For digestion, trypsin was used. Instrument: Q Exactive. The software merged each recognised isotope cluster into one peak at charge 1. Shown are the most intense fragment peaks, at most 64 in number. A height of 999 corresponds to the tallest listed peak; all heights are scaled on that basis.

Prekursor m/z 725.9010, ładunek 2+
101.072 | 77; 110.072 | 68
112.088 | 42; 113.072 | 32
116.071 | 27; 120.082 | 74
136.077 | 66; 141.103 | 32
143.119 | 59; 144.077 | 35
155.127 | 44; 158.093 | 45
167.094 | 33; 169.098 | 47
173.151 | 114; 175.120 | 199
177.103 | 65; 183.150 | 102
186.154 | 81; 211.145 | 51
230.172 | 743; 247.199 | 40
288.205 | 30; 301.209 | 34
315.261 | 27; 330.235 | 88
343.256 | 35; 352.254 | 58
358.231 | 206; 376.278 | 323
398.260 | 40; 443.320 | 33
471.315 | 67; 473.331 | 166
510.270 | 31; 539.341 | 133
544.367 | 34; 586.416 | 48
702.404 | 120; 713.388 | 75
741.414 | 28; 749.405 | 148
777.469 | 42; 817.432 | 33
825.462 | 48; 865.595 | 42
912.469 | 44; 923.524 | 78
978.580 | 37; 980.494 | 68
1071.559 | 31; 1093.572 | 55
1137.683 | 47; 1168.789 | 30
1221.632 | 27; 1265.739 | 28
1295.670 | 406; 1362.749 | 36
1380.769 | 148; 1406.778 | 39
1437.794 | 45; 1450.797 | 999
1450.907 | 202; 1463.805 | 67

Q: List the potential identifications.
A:
1. [+229.1629]-QIYDYYK[+229.1629] [confident, 99%]

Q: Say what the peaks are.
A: 101.07 imm Q; 136.08 imm Y; 230.17 intact tag; 330.24 a(1); 358.23 b(1); 376.28 y(1); 443.32 a(2); 471.32 b(2); 539.34 y(2); 702.40 y(3); 749.41 b(4); 817.43 y(4); 912.47 b(5); 980.49 y(5); 1093.57 y(6); 1450.80 precursor

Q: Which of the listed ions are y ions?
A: y1, y2, y3, y4, y5 and y6.

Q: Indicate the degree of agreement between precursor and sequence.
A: Calculation gives m/z 725.9028, hence an error of -2.4 ppm.